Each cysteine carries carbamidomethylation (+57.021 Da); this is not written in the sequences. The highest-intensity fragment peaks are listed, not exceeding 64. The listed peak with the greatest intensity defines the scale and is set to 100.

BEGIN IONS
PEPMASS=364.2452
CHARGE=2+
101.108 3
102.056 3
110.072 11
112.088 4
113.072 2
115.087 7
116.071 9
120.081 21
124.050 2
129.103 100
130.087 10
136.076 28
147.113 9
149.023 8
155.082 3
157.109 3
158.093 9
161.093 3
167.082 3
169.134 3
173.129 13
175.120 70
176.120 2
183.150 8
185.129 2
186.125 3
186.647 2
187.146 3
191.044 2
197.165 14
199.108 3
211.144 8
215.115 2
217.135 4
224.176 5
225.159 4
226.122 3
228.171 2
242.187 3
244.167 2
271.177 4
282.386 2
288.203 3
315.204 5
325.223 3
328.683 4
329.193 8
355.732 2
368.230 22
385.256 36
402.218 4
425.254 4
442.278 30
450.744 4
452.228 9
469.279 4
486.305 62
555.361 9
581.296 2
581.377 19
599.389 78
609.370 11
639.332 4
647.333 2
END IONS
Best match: KVGKPAK
Confidence: 0.75
Precursor neutral mass: 726.476 Da
Identified fragments: 129.10 -> y1-H2O, 599.39 -> y6, 581.38 -> b6, 130.09 -> y1-NH3, 147.11 -> y1, 211.14 -> b2-NH3, 315.20 -> y3, 101.11 -> a1, 355.73 -> precursor-NH3 2+, 228.17 -> b2

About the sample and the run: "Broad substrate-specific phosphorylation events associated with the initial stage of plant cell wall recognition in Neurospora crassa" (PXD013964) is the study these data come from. Sample from Neurospora crassa. The sample: strain: FGSC 2489; genotype: wild type; medium: Vogel's salts, pre-grown on 2% sucrose; treatment: cellobiose; dose: 0.5%; time: 2 minute. The sample was digested using trypsin. MS used: Q Exactive.